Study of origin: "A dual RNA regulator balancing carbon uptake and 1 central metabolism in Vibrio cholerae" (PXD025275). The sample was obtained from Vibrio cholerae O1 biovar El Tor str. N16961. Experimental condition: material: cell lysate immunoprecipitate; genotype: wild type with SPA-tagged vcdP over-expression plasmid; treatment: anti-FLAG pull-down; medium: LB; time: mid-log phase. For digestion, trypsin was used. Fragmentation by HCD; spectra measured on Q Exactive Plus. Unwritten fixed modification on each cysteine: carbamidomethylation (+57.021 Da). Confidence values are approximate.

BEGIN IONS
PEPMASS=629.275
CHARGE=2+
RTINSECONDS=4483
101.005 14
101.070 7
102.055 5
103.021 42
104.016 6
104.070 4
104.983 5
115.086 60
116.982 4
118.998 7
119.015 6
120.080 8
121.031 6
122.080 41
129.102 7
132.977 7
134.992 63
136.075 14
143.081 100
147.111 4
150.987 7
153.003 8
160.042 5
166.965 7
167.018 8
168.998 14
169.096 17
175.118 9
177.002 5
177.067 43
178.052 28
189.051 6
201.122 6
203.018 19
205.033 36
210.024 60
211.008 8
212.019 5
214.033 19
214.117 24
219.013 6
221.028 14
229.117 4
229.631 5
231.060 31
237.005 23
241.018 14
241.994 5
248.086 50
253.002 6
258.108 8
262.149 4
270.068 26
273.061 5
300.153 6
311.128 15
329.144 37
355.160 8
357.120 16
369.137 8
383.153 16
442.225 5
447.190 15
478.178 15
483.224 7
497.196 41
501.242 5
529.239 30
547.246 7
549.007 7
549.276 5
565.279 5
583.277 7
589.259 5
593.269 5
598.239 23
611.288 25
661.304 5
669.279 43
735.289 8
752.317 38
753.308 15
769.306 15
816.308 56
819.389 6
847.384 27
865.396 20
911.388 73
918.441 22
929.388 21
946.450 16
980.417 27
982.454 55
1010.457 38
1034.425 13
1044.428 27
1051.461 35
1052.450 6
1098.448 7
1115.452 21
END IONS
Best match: AAADIM[+15.9949]ATQVND and a sodium ion in place of a proton (+21.982 Da), position not fixed by the fragments, probability 90%
Neutral mass: 1256.535 Da
Ion assignments:
mz,ion
101.070,immonium Q
115.086,a2
143.081,b2
214.117,b3
258.108,internal-AAD
270.068,y2
300.153,internal-ADI
311.128,b4-H2O
329.144,b4
369.137,y3
442.225,b5
447.190,internal-ADIM[+15.9949]
497.196,y4
589.259,b6
598.239,y5
669.279,y6
752.317,y7-CH4SO
816.308,y7
865.396,y8-CH4SO
911.388,y8-H2O
929.388,y8
980.417,y9-CH4SO
1044.428,y9
1051.461,y10-CH4SO
1098.448,y10-NH3
1115.452,y10